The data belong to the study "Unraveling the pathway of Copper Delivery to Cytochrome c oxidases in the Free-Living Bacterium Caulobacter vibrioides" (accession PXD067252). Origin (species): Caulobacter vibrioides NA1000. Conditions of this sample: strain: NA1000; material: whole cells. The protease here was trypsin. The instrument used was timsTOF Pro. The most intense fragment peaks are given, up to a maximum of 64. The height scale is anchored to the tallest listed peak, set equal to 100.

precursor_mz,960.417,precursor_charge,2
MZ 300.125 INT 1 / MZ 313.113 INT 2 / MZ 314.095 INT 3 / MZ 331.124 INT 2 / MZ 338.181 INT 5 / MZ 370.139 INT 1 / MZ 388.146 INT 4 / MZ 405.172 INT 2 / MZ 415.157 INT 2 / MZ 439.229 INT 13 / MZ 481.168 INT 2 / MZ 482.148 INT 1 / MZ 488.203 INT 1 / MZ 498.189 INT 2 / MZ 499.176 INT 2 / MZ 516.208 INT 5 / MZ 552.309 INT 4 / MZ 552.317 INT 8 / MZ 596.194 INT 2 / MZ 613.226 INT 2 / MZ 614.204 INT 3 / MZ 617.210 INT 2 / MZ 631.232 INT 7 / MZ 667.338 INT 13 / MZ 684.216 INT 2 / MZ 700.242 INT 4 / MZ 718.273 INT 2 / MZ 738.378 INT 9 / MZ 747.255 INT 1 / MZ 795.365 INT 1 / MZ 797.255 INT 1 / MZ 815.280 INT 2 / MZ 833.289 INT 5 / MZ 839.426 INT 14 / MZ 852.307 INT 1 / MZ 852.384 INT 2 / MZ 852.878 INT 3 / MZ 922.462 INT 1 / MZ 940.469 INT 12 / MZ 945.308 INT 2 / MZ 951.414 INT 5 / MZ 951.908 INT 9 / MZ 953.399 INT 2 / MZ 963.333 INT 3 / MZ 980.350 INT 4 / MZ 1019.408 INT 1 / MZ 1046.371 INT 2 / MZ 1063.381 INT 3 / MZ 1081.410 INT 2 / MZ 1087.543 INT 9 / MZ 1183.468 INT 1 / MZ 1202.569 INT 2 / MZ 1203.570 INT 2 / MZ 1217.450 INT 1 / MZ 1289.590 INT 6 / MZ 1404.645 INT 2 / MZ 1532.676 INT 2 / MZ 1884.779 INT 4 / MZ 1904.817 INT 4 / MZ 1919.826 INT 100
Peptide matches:
- TDNGQDSDFTTADITYR [99%]
PTMs: none | Matched intensity: 88% | Backbone bonds with an ion: 14 of 16 | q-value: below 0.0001 | Organism: Caulobacter vibrioides | Observed mass: 1918.819 Da | Stretches of unproven order: T1-D2, Y16-R17
Ions assigned:
338.18 → y2+
439.23 → y3+
552.32 → y4+
667.34 → y5+
738.38 → y6+
839.43 → y7+
940.47 → y8+
1087.54 → y9+
1202.57 → y10+
1289.59 → y11+
1404.65 → y12+
1532.68 → y13+
795.37 → y14++
852.38 → y15++
331.12 → b3+
388.15 → b4+
516.21 → b5+
631.23 → b6+
718.27 → b7+
833.29 → b8+
980.35 → b9+
1081.41 → b10+
922.46 → y8-H2O+
313.11 → b3-H2O+
314.10 → b3-NH3+
370.14 → b4-H2O+
498.19 → b5-H2O+
499.18 → b5-NH3+
613.23 → b6-H2O+
614.20 → b6-NH3+
700.24 → b7-H2O+
815.28 → b8-H2O+
963.33 → b9-NH3+
1063.38 → b10-H2O+
951.41 → precursor-H2O++
951.91 → precursor-NH3++
1919.83 → precursor+
415.16 → int. DNGQ
852.88 → y15++ 13C
1203.57 → y10+ 13C